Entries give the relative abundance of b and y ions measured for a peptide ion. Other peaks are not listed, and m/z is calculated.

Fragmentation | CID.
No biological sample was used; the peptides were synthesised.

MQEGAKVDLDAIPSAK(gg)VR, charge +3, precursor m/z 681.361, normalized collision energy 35
<peaks>
> m/z 260.106 intensidad 2 (b2+)
> m/z 274.187 intensidad 1 (y2+)
> m/z 386.227 intensidad 49 (y6++)
> m/z 389.149 intensidad 1 (b3+)
> m/z 430.203 intensidad 6 (b8++)
> m/z 442.769 intensidad 4 (y7++)
> m/z 516.325 intensidad 3 (y3+)
> m/z 517.208 intensidad 5 (b5+)
> m/z 535.801 intensidad 3 (y9++)
> m/z 544.258 intensidad 3 (b10++)
> m/z 579.777 intensidad 27 (b11++)
> m/z 587.362 intensidad 6 (y4+)
> m/z 592.343 intensidad 1 (y10++)
> m/z 636.319 intensidad 18 (b12++)
> m/z 645.302 intensidad 4 (b6+)
> m/z 674.394 intensidad 7 (y5+)
> m/z 744.371 intensidad 1 (b7+)
> m/z 771.447 intensidad 100 (y6+)
> m/z 827.468 intensidad 2 (y15++)
> m/z 859.398 intensidad 3 (b8+)
> m/z 884.531 intensidad 3 (y7+)
> m/z 891.989 intensidad 4 (y16++)
> m/z 934.483 intensidad 1 (b17++)
> m/z 972.482 intensidad 1 (b9+)
> m/z 1087.509 intensidad 1 (b10+)
> m/z 1158.546 intensidad 11 (b11+)
> m/z 1271.630 intensidad 15 (b12+)
</peaks>

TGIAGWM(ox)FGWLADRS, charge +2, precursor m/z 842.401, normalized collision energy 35
<peaks>
> m/z 262.151 intensidad 11 (y2+)
> m/z 272.160 intensidad 9 (b3+)
> m/z 343.198 intensidad 13 (b4+)
> m/z 377.178 intensidad 24 (y3+)
> m/z 400.219 intensidad 4 (b5+)
> m/z 448.215 intensidad 60 (y4+)
> m/z 549.755 intensidad 3 (y9++)
> m/z 561.299 intensidad 100 (y5+)
> m/z 586.298 intensidad 15 (b6+)
> m/z 642.795 intensidad 8 (y10++)
> m/z 671.306 intensidad 9 (y11++)
> m/z 706.824 intensidad 67 (y12++)
> m/z 733.334 intensidad 18 (b7+)
> m/z 747.378 intensidad 38 (y6+)
> m/z 763.366 intensidad 27 (y13++)
> m/z 789.880 intensidad 68 (b14++)
> m/z 791.877 intensidad 9 (y14++)
> m/z 804.400 intensidad 85 (y7+)
> m/z 880.402 intensidad 13 (b8+)
> m/z 937.424 intensidad 7 (b9+)
> m/z 951.468 intensidad 90 (y8+)
> m/z 1098.504 intensidad 84 (y9+)
> m/z 1123.503 intensidad 30 (b10+)
> m/z 1236.587 intensidad 36 (b11+)
> m/z 1284.583 intensidad 34 (y10+)
> m/z 1307.624 intensidad 26 (b12+)
> m/z 1341.604 intensidad 94 (y11+)
> m/z 1412.642 intensidad 25 (y12+)
> m/z 1422.651 intensidad 11 (b13+)
</peaks>

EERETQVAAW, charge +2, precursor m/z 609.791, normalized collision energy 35
<peaks>
> m/z 205.097 intensidad 38 (y1+)
> m/z 259.092 intensidad 1 (b2+)
> m/z 276.134 intensidad 26 (y2+)
> m/z 347.171 intensidad 9 (y3+)
> m/z 387.175 intensidad 4 (b6++)
> m/z 415.194 intensidad 2 (b3+)
> m/z 436.709 intensidad 4 (b7++)
> m/z 446.240 intensidad 10 (y4+)
> m/z 472.228 intensidad 15 (b8++)
> m/z 480.749 intensidad 5 (y8++)
> m/z 507.746 intensidad 100 (b9++)
> m/z 544.236 intensidad 9 (b4+)
> m/z 545.270 intensidad 5 (y9++)
> m/z 574.298 intensidad 8 (y5+)
> m/z 645.284 intensidad 5 (b5+)
> m/z 675.346 intensidad 4 (y6+)
> m/z 773.342 intensidad 10 (b6+)
> m/z 804.389 intensidad 2 (y7+)
> m/z 872.411 intensidad 27 (b7+)
> m/z 943.448 intensidad 43 (b8+)
> m/z 960.490 intensidad 4 (y8+)
> m/z 1014.485 intensidad 78 (b9+)
> m/z 1089.532 intensidad 1 (y9+)
</peaks>

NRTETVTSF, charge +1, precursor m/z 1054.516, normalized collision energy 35
<peaks>
> m/z 354.166 intensidad 2 (y3+)
> m/z 372.199 intensidad 11 (b3+)
> m/z 453.234 intensidad 5 (y4+)
> m/z 501.242 intensidad 70 (b4+)
> m/z 554.282 intensidad 9 (y5+)
> m/z 602.289 intensidad 18 (b5+)
> m/z 683.325 intensidad 7 (y6+)
> m/z 701.358 intensidad 24 (b6+)
> m/z 784.372 intensidad 39 (y7+)
> m/z 802.405 intensidad 30 (b7+)
> m/z 889.437 intensidad 100 (b8+)
> m/z 940.473 intensidad 16 (y8+)
</peaks>

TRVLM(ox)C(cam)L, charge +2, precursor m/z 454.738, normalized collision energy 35
<peaks>
> m/z 132.102 intensidad 3 (y1+)
> m/z 258.156 intensidad 36 (b2+)
> m/z 292.133 intensidad 97 (y2+)
> m/z 309.176 intensidad 7 (b5++)
> m/z 357.224 intensidad 17 (b3+)
> m/z 389.191 intensidad 71 (b6++)
> m/z 404.214 intensidad 9 (y6++)
> m/z 439.168 intensidad 62 (y3+)
> m/z 470.309 intensidad 52 (b4+)
> m/z 552.252 intensidad 10 (y4+)
> m/z 617.344 intensidad 100 (b5+)
> m/z 651.320 intensidad 41 (y5+)
> m/z 777.375 intensidad 48 (b6+)
</peaks>

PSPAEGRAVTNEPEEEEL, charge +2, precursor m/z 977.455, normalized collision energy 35
<peaks>
> m/z 482.225 intensidad 3 (b5+)
> m/z 519.230 intensidad 2 (y4+)
> m/z 605.297 intensidad 3 (b12++)
> m/z 653.823 intensidad 1 (b13++)
> m/z 695.347 intensidad 12 (b7+)
> m/z 718.344 intensidad 7 (b14++)
> m/z 745.325 intensidad 81 (y6+)
> m/z 766.384 intensidad 9 (b8+)
> m/z 782.866 intensidad 17 (b15++)
> m/z 801.368 intensidad 3 (y14++)
> m/z 847.387 intensidad 52 (b16++)
> m/z 865.453 intensidad 54 (b9+)
> m/z 874.368 intensidad 14 (y7+)
> m/z 885.413 intensidad 87 (y16++)
> m/z 911.908 intensidad 79 (b17++)
> m/z 928.929 intensidad 9 (y17++)
> m/z 966.500 intensidad 3 (b10+)
> m/z 988.411 intensidad 3 (y8+)
> m/z 1080.543 intensidad 33 (b11+)
> m/z 1089.458 intensidad 23 (y9+)
> m/z 1209.586 intensidad 100 (b12+)
> m/z 1259.564 intensidad 3 (y11+)
> m/z 1415.665 intensidad 3 (y12+)
> m/z 1435.681 intensidad 8 (b14+)
> m/z 1472.686 intensidad 17 (y13+)
> m/z 1564.724 intensidad 3 (b15+)
> m/z 1601.729 intensidad 4 (y14+)
> m/z 1693.766 intensidad 2 (b16+)
> m/z 1769.819 intensidad 2 (y16+)
</peaks>

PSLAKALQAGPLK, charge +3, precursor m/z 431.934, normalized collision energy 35
<peaks>
> m/z 130.602 intensidad 1 (y2++)
> m/z 147.113 intensidad 8 (y1+)
> m/z 185.092 intensidad 6 (b2+)
> m/z 243.158 intensidad 7 (y5++)
> m/z 249.158 intensidad 4 (b5++)
> m/z 260.197 intensidad 3 (y2+)
> m/z 284.676 intensidad 7 (b6++)
> m/z 298.176 intensidad 11 (b3+)
> m/z 307.187 intensidad 25 (y6++)
> m/z 341.218 intensidad 56 (b7++)
> m/z 357.250 intensidad 14 (y3+)
> m/z 363.729 intensidad 22 (y7++)
> m/z 369.213 intensidad 4 (b4+)
> m/z 399.248 intensidad 9 (y8++)
> m/z 405.248 intensidad 100 (b8++)
> m/z 414.271 intensidad 84 (y4+)
> m/z 440.766 intensidad 22 (b9++)
> m/z 463.295 intensidad 1 (y9++)
> m/z 469.277 intensidad 10 (b10++)
> m/z 485.308 intensidad 87 (y5+)
> m/z 497.308 intensidad 12 (b5+)
> m/z 498.814 intensidad 3 (y10++)
> m/z 517.803 intensidad 4 (b11++)
> m/z 568.345 intensidad 61 (b6+)
> m/z 574.345 intensidad 26 (b12++)
> m/z 598.872 intensidad 3 (y12++)
> m/z 613.367 intensidad 55 (y6+)
> m/z 681.429 intensidad 26 (b7+)
> m/z 726.451 intensidad 4 (y7+)
> m/z 797.488 intensidad 1 (y8+)
> m/z 809.488 intensidad 4 (b8+)
</peaks>

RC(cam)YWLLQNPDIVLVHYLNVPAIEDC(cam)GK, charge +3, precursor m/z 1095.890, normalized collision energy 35
<peaks>
> m/z 333.644 intensidad 1 (b4++)
> m/z 364.165 intensidad 9 (y3+)
> m/z 479.192 intensidad 9 (y4+)
> m/z 480.202 intensidad 2 (b3+)
> m/z 608.234 intensidad 11 (y5+)
> m/z 666.282 intensidad 3 (b4+)
> m/z 673.819 intensidad 3 (b10++)
> m/z 689.837 intensidad 2 (y12++)
> m/z 721.319 intensidad 8 (y6+)
> m/z 730.361 intensidad 10 (b11++)
> m/z 758.367 intensidad 17 (y13++)
> m/z 779.366 intensidad 9 (b5+)
> m/z 779.895 intensidad 18 (b12++)
> m/z 792.356 intensidad 5 (y7+)
> m/z 807.901 intensidad 3 (y14++)
> m/z 836.437 intensidad 6 (b13++)
> m/z 864.443 intensidad 6 (y15++)
> m/z 885.972 intensidad 5 (b14++)
> m/z 889.408 intensidad 96 (y8+)
> m/z 892.450 intensidad 7 (b6+)
> m/z 913.977 intensidad 4 (y16++)
> m/z 954.501 intensidad 49 (b15++)
> m/z 970.519 intensidad 10 (y17++)
> m/z 988.477 intensidad 14 (y9+)
> m/z 1020.508 intensidad 19 (b7+)
> m/z 1028.033 intensidad 9 (y18++)
> m/z 1036.033 intensidad 24 (b16++)
> m/z 1076.559 intensidad 15 (y19++)
> m/z 1102.520 intensidad 3 (y10+)
> m/z 1133.580 intensidad 5 (y20++)
> m/z 1134.551 intensidad 16 (b8+)
> m/z 1149.596 intensidad 41 (b18++)
> m/z 1197.610 intensidad 4 (y21++)
> m/z 1199.130 intensidad 100 (b19++)
> m/z 1215.604 intensidad 37 (y11+)
> m/z 1231.604 intensidad 2 (b9+)
> m/z 1247.657 intensidad 3 (b20++)
> m/z 1283.175 intensidad 11 (b21++)
> m/z 1310.694 intensidad 1 (y23++)
> m/z 1339.717 intensidad 19 (b22++)
> m/z 1346.631 intensidad 15 (b10+)
> m/z 1378.667 intensidad 37 (y12+)
> m/z 1404.239 intensidad 21 (b23++)
> m/z 1459.715 intensidad 4 (b11+)
> m/z 1461.752 intensidad 21 (b24++)
> m/z 1515.726 intensidad 33 (y13+)
> m/z 1541.767 intensidad 9 (b25++)
> m/z 1558.783 intensidad 6 (b12+)
> m/z 1614.794 intensidad 6 (y14+)
> m/z 1671.868 intensidad 12 (b13+)
> m/z 1727.879 intensidad 4 (y15+)
> m/z 1770.936 intensidad 26 (b14+)
</peaks>

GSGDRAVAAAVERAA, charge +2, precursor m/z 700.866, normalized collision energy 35
<peaks>
> m/z 317.193 intensidad 18 (y3+)
> m/z 322.162 intensidad 3 (b7++)
> m/z 393.199 intensidad 1 (b9++)
> m/z 428.717 intensidad 3 (b10++)
> m/z 429.246 intensidad 3 (y9++)
> m/z 446.236 intensidad 7 (y4+)
> m/z 464.764 intensidad 3 (y10++)
> m/z 478.251 intensidad 2 (b11++)
> m/z 542.773 intensidad 1 (b12++)
> m/z 544.247 intensidad 14 (b6+)
> m/z 545.304 intensidad 15 (y5+)
> m/z 600.328 intensidad 2 (y12++)
> m/z 616.341 intensidad 22 (y6+)
> m/z 620.823 intensidad 100 (b13++)
> m/z 628.839 intensidad 2 (y13++)
> m/z 643.316 intensidad 3 (b7+)
> m/z 656.342 intensidad 30 (b14++)
> m/z 672.355 intensidad 2 (y14++)
> m/z 687.378 intensidad 27 (y7+)
> m/z 714.353 intensidad 11 (b8+)
> m/z 758.416 intensidad 1 (y8+)
> m/z 785.390 intensidad 14 (b9+)
> m/z 856.427 intensidad 27 (b10+)
> m/z 857.484 intensidad 52 (y9+)
> m/z 928.521 intensidad 4 (y10+)
> m/z 955.496 intensidad 34 (b11+)
> m/z 1084.538 intensidad 41 (b12+)
> m/z 1240.639 intensidad 1 (b13+)
</peaks>

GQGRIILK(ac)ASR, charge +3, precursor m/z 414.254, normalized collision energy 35
<peaks>
> m/z 175.119 intensidad 2 (y1+)
> m/z 186.087 intensidad 14 (b2+)
> m/z 243.109 intensidad 2 (b3+)
> m/z 252.150 intensidad 10 (y4++)
> m/z 262.151 intensidad 14 (y2+)
> m/z 308.692 intensidad 20 (y5++)
> m/z 313.193 intensidad 18 (b6++)
> m/z 333.188 intensidad 42 (y3+)
> m/z 365.235 intensidad 4 (y6++)
> m/z 369.735 intensidad 22 (b7++)
> m/z 399.210 intensidad 4 (b4+)
> m/z 454.787 intensidad 37 (b8++)
> m/z 490.306 intensidad 15 (b9++)
> m/z 499.827 intensidad 2 (y8++)
> m/z 503.294 intensidad 31 (y4+)
> m/z 512.294 intensidad 5 (b5+)
> m/z 528.338 intensidad 100 (y9++)
> m/z 533.822 intensidad 5 (b10++)
> m/z 592.367 intensidad 3 (y10++)
> m/z 616.378 intensidad 23 (y5+)
> m/z 625.378 intensidad 10 (b6+)
> m/z 729.462 intensidad 2 (y6+)
> m/z 738.462 intensidad 4 (b7+)
</peaks>